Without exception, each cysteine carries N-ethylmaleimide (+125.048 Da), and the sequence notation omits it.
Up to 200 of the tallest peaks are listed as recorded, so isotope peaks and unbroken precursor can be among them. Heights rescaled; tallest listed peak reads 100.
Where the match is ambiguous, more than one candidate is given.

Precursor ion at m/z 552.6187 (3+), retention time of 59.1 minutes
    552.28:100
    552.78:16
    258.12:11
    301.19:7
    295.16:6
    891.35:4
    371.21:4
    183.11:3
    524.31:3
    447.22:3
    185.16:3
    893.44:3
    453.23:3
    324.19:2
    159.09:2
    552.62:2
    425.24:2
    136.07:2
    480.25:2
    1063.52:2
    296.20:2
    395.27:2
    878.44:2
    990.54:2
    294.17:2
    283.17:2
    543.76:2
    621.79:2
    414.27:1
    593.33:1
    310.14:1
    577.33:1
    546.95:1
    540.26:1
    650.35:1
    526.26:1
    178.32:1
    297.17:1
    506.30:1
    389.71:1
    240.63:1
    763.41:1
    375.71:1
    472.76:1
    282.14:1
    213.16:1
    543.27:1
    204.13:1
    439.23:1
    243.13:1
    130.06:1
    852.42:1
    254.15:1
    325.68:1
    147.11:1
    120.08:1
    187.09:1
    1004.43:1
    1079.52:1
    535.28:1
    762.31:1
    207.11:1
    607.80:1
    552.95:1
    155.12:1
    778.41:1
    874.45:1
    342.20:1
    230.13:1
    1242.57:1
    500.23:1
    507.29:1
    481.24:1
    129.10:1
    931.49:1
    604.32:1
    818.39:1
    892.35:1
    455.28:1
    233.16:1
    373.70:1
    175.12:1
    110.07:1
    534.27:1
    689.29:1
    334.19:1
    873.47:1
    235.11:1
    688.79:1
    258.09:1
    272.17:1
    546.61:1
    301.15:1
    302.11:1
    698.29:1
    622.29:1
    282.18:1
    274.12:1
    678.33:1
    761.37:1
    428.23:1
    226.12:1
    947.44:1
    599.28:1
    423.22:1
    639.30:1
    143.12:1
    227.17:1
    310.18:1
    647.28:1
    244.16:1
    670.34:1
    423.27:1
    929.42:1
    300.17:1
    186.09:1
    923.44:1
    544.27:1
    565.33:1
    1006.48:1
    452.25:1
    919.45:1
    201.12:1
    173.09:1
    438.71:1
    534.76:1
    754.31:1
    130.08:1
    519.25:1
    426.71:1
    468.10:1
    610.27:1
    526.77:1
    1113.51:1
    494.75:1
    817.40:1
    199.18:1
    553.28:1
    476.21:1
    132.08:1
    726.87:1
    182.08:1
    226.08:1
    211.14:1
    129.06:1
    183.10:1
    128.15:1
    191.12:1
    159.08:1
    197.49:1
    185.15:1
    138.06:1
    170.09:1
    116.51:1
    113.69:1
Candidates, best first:
* RHWLGQDWYLPGK (prob. 0.99)
Mods: none; Chemical formula: C79H110N22O18; Calculated monoisotopic mass: 1654.8368 Da; Precursor mass error: -1.6 ppm; Bond coverage: 11 of 12; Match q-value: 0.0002; Precursor neutral mass: 1654.834 Da; Stretches of unproven order: R1-H2
Annotation:
110.07,immonium H
129.10,y1-H2O
130.08,y1-NH3
136.07,immonium Y
147.11,y1
159.09,immonium W
204.13,y2
240.63,b3 2+
294.17,b2
297.17,b4 2+
301.19,y3
325.68,b5 2+
373.70,y6-NH3 2+
389.71,b6 2+
414.27,y4
438.71,b7-NH3 2+
447.22,b7 2+
452.25,a3
480.25,b3
494.75,y8-H2O 2+
540.26,b8 2+
546.61,parent-H2O 3+
546.95,parent-NH3 3+
552.62,parent 3+
552.95,parent 3+ M+1
565.33,a4
577.33,y5
593.33,b4
621.79,b9 2+
622.29,b9 2+ M+1
650.35,b5
678.33,b10 2+
726.87,b11 2+
763.41,y6
778.41,b6
878.44,y7
893.44,b7
1063.52,y9
1079.52,b8
1242.57,b9

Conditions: The study's record names Yarrowia lipolytica and Rhodotorula toruloides. Recorded for this sample: strain: IFO0880; material: cells; method: label-free data-dependent acquisition, Orbitrap Fusion Lumos. Protease used: trypsin. Fragmentation: HCD.